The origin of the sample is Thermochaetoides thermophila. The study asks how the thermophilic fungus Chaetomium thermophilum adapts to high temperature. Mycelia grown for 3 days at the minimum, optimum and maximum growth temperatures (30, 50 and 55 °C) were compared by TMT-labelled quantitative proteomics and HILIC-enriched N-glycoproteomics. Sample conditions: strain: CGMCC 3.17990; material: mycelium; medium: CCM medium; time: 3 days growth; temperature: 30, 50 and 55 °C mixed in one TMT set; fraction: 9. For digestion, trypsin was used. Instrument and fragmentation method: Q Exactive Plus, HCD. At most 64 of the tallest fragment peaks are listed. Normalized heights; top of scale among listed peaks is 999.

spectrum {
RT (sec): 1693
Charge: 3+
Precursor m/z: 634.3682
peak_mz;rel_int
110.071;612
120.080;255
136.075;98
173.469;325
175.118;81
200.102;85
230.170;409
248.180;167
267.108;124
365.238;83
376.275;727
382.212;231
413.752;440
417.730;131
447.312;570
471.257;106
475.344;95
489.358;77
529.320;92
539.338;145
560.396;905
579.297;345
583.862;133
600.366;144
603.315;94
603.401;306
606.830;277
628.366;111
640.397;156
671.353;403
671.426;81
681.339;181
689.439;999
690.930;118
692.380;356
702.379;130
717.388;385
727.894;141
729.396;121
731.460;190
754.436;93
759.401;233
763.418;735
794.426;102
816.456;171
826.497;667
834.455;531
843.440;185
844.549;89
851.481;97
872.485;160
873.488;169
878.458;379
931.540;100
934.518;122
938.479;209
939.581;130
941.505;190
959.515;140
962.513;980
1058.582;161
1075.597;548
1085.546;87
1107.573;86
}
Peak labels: 376.275 y1, 447.312 y2, 560.396 y3, 689.439 y4, 826.497 y5, 413.752 y5 2+, 939.581 y6, 579.297 b3, 692.380 b4, 763.418 b5, 834.455 b6, 962.513 b7, 1075.597 b8, 606.830 b9 2+, 671.353 b10 2+, 727.894 b11 2+, 671.426 y4-H2O, 365.238 a1, 934.518 a7, 628.366 prec-H2O 3+, 200.102 internal AQ, 267.108 internal HE, 110.071 immonium H, 136.075 immonium Y, 230.170 whole tag
Candidates:
  (+229.16)-YADLAAQLHELAK(+229.16) (confidence 99%)
PTMs: a TMT 6/10/11-plex tag on the N-terminus and a TMT 6/10/11-plex tag on K13 | Calculated monoisotopic mass: 1900.0824 Da | Share of listed intensity explained: 62% | Bonds covered: 10 of 12 | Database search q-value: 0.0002 | Species: Chaetomium thermophilum | Residues the ladder does not order: Y1-D3
Probable co-eluting peptide: (+229.16)-YGSGSLSGFVSQDVLR (3+), giving 175.118 y1, 681.339 b5, 717.388 y6, 794.426 b6, 816.456 y7, 938.479 b8, 1085.546 b9, 1107.573 y10